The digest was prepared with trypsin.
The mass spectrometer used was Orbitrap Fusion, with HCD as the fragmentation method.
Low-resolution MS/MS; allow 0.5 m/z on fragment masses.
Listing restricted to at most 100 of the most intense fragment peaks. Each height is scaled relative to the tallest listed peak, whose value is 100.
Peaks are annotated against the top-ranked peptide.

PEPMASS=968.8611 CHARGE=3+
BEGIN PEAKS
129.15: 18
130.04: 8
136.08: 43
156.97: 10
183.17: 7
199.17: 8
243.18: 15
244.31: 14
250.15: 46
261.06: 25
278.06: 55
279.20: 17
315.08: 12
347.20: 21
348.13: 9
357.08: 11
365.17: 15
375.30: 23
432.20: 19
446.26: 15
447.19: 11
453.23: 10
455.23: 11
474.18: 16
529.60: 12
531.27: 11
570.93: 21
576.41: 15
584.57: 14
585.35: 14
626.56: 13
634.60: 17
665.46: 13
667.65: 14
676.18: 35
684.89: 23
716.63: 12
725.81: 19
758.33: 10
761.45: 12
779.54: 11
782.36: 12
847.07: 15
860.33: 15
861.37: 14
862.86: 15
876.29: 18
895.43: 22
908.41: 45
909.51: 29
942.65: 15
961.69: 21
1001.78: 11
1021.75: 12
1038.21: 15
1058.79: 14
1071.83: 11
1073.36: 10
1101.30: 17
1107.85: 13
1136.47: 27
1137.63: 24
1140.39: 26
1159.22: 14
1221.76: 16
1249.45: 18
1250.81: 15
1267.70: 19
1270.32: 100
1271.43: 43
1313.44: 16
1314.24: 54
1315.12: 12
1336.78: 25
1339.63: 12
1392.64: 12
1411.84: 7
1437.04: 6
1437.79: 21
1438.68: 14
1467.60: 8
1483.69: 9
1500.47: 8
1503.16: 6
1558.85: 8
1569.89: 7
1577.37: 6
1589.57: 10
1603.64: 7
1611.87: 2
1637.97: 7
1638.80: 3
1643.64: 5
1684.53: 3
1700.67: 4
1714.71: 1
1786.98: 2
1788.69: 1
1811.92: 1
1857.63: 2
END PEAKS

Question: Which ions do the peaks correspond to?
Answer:
315.08 → y3
908.41 → y8
1021.75 → y9
1136.47 → y10
1336.78 → y12
1437.79 → y13
1159.22 → y21++
1339.63 → y24++
156.97 → b2
375.30 → b4
474.18 → b5
1267.70 → b12
634.60 → b12++
684.89 → b13++
1467.60 → b14
942.65 → b18++
676.18 → b13-H2O++
347.20 → a4
129.15 → a2 or y1-H2O
909.51 → y8 isotope
1137.63 → y10 isotope
1438.68 → y13 isotope

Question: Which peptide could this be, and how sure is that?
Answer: VGAFVNKPINQVTVTSLDIPFAMFAPK, probability 99%

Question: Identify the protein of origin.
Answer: Autophagy-related protein 13 (Atg13, Q91YI1), residues 373 to 399.